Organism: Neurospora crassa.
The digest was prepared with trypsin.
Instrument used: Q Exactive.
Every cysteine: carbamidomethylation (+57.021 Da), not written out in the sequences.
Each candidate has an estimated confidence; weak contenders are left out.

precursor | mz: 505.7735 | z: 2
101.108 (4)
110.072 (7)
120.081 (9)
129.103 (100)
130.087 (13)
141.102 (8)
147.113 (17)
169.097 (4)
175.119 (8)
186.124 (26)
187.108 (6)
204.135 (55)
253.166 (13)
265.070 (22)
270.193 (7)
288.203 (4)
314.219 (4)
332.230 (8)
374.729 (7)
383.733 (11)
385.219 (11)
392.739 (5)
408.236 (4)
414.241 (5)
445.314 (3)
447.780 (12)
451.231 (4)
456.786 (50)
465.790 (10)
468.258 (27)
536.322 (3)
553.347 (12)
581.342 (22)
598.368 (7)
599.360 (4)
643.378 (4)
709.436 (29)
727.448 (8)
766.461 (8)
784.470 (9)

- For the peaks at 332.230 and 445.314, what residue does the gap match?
  That is a gap of 113.084, so it matches leucine or isoleucine (L/I) (residue mass 113.084).

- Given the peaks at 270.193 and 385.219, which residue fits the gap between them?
  The difference is 115.026, which corresponds to aspartate (D), residue mass 115.027.

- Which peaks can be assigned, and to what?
  147.11: y1
204.14: y2
332.23: y3
445.31: y4
270.19: b2
385.22: b3
129.10: y1-H2O
130.09: y1-NH3
186.12: y2-H2O
187.11: y2-NH3
314.22: y3-H2O
643.38: y6-H3PO4
253.17: b2-NH3
468.26: b4-H3PO4
581.34: b5-H3PO4
709.44: b6-H3PO4
766.46: b7-H3PO4
383.73: b7-H3PO4++
456.79: prec-H3PO4++
101.11: Imm-K

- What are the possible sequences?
  LRDT[Phospho]IKGK
Estimated probability: 99%

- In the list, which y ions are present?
  y1, y2, y3 and y4.